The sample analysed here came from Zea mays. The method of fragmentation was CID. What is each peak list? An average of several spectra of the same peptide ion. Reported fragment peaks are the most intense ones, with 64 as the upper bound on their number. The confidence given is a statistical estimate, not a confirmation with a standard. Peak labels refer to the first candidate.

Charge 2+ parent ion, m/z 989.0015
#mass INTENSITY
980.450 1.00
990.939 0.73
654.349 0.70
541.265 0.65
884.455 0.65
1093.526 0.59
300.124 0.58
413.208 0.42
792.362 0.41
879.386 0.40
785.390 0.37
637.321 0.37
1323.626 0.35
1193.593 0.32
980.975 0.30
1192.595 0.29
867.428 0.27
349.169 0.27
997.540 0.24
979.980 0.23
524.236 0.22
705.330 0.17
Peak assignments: 349.17 y3 +DSK, 705.33 y7, 792.36 y8 +S, 879.39 y9 +S, 980.45 y10 +T, 1093.53 y11 +I, 1192.60 y12 +V, 1323.63 y13 +M, 300.12 b3 +NGQ, 413.21 b4 +I, 541.27 b5 +Q, 654.35 b6 +I, 785.39 b7 +M, 884.46 b8 +V, 997.54 b9 +I, 524.24 b5-NH3, 637.32 b6-NH3, 867.43 b8-NH3, 979.98 precursor-H2O++, 1193.59 y12 13C
Candidate: NGQIQIMVITSSGDALDSK, 99%
Explained intensity: 89%; Cleavages seen: 11 of 18